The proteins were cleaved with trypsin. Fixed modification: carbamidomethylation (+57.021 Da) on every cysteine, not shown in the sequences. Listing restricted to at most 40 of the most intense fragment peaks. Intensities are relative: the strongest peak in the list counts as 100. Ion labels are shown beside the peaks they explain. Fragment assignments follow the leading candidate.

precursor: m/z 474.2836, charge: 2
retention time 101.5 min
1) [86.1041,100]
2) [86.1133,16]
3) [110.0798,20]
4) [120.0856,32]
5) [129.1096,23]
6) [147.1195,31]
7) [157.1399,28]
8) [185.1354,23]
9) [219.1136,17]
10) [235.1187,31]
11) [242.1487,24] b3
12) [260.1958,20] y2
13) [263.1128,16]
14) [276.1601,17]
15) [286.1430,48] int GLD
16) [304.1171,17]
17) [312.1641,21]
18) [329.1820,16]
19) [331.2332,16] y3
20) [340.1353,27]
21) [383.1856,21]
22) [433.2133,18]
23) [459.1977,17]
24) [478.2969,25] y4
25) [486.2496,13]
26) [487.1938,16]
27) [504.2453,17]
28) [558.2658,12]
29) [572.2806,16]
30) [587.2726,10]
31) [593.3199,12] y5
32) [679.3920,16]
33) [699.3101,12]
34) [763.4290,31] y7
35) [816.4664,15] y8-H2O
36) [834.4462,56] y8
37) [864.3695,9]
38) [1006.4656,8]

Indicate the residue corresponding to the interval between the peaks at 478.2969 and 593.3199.
Gap 115.0230: aspartate (D), residue mass 115.0269.

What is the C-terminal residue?
That is lysine (K).

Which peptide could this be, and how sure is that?
IAGLDFALK - 0.99